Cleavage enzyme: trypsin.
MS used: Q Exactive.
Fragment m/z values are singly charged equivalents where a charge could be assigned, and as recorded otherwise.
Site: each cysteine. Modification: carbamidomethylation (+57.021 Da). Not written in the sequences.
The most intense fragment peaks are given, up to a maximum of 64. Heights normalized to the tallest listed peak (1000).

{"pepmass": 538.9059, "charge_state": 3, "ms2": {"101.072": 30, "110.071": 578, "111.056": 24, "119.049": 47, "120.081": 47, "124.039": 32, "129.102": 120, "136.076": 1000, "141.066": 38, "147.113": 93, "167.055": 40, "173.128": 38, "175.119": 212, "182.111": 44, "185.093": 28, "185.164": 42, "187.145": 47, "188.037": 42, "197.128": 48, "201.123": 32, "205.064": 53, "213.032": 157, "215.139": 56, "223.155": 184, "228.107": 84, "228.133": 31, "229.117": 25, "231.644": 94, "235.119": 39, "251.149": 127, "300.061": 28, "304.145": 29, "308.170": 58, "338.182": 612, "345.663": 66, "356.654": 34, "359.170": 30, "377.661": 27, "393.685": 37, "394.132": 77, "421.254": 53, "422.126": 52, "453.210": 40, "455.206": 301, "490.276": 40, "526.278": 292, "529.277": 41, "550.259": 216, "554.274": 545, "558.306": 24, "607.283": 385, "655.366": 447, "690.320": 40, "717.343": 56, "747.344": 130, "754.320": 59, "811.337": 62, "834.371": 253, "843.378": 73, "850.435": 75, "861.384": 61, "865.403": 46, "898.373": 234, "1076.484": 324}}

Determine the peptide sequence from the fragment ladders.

In neutral form, the 3+ precursor at m/z 538.9059 has a mass of 1613.696 Da.

The y ladder begins at 19.018 (water plus a proton) and is read from the C-terminus:
y1 175.119: +156.101 = R
y2 338.182: +163.063 = Y
y3 453.210: +115.028 = D
y4 550.259: +97.049 = P
y5 607.283: +57.024 = G
y6 754.320: +147.037 = M(+15.99)
y7 811.337: +57.017 = G
y8 898.373: +87.036 = S
Subtract the last y ion from the whole peptide (MH+): 716.33 = a gap that this step does not resolve

b-ion series, N-terminus onward, starting at 1.007 (a proton):
b2 251.149: +250.142 = a mass that would fit H + L/I
b3 308.170: +57.021 = G
b4 455.206: +147.036 = M(+15.99)
b5 554.274: +99.068 = V
b6 717.343: +163.069 = Y
b8 861.384: +144.041 = a mass that would fit G + S

Combined: [250.142]GM[+15.9949]VYSGM[+15.9949]GPDYR. These steps give only the mass of each gap.

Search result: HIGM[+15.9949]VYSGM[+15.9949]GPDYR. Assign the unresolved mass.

- HI: calculated 250.143, observed 250.142
Total: 1613.697 Da calculated, 1613.696 Da from the precursor.

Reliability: confident, 99%
Ion assignments: {"imm H": 110.071, "imm Y": 136.076, "y1": 175.119, "int. GM[+15.9949]": 205.064, "a2": 223.155, "b4^2": 228.107, "b2": 251.149, "y5^2": 304.145, "b3": 308.170, "y2": 338.182, "y6-CH4SO^2": 345.663, "b6^2": 359.170, "y6^2": 377.661, "b7-H2O^2": 393.685, "y3": 453.210, "b4": 455.206, "b5-CH4SO": 490.276, "a5": 526.278, "y4": 550.259, "b5": 554.274, "y5": 607.283, "y6-CH4SO": 690.320, "b6": 717.343, "y7-CH4SO": 747.344, "y6": 754.320, "y7": 811.337, "y8-CH4SO": 834.371, "b8-H2O": 843.378, "b8": 861.384, "y8": 898.373}